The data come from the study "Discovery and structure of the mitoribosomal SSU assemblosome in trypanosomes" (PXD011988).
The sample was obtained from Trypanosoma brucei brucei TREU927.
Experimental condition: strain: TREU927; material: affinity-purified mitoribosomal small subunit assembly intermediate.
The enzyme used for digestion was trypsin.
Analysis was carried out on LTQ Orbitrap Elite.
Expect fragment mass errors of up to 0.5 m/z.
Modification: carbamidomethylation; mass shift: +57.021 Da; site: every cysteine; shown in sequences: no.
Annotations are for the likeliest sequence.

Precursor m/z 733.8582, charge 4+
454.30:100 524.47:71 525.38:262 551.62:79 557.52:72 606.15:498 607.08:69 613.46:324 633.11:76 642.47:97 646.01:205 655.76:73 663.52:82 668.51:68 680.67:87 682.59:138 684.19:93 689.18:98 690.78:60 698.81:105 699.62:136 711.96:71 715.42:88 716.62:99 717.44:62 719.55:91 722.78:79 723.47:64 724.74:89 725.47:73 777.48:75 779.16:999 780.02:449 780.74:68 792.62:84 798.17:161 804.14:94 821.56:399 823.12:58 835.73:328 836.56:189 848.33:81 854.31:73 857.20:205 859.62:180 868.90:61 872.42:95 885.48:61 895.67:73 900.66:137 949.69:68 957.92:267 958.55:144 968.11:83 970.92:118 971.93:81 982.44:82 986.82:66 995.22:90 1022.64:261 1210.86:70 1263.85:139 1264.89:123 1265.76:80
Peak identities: 779.16 = y14^2, 606.15 = y11^2, 821.56 = y22^3, 835.73 = y15^2, 957.92 = y17^2, 454.30 = b5-H2O, 689.18 = b13^2, 642.47 = y5, 872.42 = b9-H2O, 719.55 = y19^3, 777.48 = b8, 885.48 = y8
Likeliest peptide: EAASLASFLEDEISCVPEVSGVHQVMK
Confidence: 90%
Close rivals: none in contention
Modified residues: only the fixed ones | Mass error: +1.5 ppm | Matched intensity: 34% | Taxon: Trypanosoma brucei | Stretches of unproven order: E1-L5, A6-F8, L9-E10, D11-E12, S14-V16, P17-V19, S20-V22, H23-K27